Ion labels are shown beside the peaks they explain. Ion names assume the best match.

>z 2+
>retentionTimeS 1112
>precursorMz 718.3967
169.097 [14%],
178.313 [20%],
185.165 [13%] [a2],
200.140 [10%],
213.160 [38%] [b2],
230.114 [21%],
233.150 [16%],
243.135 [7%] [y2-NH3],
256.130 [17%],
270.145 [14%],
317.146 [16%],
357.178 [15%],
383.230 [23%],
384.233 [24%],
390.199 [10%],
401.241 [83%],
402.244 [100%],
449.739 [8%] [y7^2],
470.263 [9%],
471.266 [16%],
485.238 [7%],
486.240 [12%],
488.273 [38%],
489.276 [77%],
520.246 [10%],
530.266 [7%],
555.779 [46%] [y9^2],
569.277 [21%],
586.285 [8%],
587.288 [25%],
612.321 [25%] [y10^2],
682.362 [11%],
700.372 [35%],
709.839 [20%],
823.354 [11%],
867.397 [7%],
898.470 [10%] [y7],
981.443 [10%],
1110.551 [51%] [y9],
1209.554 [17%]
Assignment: VLLPDGKRC(+57.02)HQL (90%)
Calculated monoisotopic mass: 1434.7766 Da
Precursor mass error: +1.6 ppm
Matched intensity: 22%
Source protein: Pro-epidermal growth factor (EGF, P01133)
Location: 387-398
Organism: Homo sapiens
Measured neutral mass: 1434.779 Da

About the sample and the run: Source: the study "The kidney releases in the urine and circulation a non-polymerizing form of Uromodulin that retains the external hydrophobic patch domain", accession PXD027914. The analysed material came from Homo sapiens. Cleaved with chymotrypsin. Fragment ions were generated by HCD.